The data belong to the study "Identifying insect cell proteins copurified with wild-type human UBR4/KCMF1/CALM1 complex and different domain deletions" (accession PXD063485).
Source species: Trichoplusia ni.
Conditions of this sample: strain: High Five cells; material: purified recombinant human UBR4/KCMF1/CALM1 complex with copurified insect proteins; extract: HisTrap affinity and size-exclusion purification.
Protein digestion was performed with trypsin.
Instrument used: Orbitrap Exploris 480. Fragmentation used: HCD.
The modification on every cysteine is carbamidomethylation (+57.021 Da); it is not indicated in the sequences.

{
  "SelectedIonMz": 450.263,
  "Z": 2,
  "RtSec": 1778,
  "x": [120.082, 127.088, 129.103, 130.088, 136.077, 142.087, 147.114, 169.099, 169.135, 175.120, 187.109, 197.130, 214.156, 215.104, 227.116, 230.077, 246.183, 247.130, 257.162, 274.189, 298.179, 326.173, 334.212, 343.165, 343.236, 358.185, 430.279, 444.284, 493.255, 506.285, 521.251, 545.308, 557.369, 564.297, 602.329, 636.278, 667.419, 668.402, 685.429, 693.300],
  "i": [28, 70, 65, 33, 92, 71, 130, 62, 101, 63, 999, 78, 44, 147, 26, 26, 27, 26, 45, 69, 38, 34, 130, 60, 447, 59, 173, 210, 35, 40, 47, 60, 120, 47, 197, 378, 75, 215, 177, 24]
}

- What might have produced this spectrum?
  DVQITPVK [almost certain, 99%]

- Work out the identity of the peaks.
  147.114 = y1; 246.183 = y2; 343.236 = y3; 444.284 = y4; 557.369 = y5; 685.429 = y6; 215.104 = b2; 343.165 = b3; 129.103 = y1-H2O; 130.088 = y1-NH3; 667.419 = y6-H2O; 668.402 = y6-NH3; 334.212 = y6-H2O(2+); 187.109 = a2; 169.135 = internal PV-CO; 197.130 = internal PV; 298.179 = internal TPV

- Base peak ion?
  The ion a2 accounts for m/z 187.109: the first 2 residues (DV), charge 1+, minus CO.

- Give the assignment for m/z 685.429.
  The peak at m/z 685.429 belongs to y6, i.e. the last 6 residues (QITPVK), charge 1+.

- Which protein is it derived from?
  Small ribosomal subunit protein mS26 (LOC113502144, A0A7E5WF71), residues 197 to 204.

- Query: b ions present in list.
  b2 and b3.